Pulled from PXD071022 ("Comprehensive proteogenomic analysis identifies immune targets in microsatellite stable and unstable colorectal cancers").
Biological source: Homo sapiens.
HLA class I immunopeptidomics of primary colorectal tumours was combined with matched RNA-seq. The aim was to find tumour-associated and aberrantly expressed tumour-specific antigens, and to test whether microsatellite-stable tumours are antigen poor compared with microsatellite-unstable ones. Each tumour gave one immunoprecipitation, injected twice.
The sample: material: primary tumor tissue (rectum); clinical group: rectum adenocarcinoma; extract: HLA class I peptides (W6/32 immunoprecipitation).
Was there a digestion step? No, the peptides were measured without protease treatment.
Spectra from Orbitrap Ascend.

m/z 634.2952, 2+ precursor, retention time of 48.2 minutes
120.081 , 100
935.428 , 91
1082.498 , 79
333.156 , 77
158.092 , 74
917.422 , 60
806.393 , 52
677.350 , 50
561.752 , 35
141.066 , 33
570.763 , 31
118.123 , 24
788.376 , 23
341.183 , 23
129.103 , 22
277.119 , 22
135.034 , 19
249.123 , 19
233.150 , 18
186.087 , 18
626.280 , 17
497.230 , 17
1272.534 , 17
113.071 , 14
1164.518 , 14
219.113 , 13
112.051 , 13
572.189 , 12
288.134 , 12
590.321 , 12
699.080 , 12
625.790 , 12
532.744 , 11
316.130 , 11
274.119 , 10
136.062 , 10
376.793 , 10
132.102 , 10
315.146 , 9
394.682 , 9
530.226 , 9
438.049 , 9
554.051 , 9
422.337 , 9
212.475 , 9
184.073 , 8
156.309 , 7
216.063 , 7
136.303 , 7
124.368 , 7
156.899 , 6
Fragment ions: imm(F) at 120.081; y1 at 132.102; a2 at 158.092; b2 at 186.087; AF internal at 219.113; y2 at 233.150; FE-CO internal at 249.123; FE internal at 277.119; b3-H2O at 315.146; b3-NH3 at 316.130; b3 at 333.156; b7-H2O(2+) at 394.682; y9-H2O(2+) at 532.744; y5 at 590.321; precursor-NH3(2+) at 625.790; y6 at 677.350; y7-H2O at 788.376; y7 at 806.393; y8-H2O at 917.422; y8 at 935.428; y9 at 1082.498
Top candidate: NAFEESKDNTI (99%)
Elemental formula: C53H82N14O22
Error: +2.4 ppm
Protein match: Centrosomal protein 20 (CEP20, Q96NB1)
Protein positions: 94-104
Taxon: Homo sapiens
Stretches of unproven order: N1-A2, K7-N9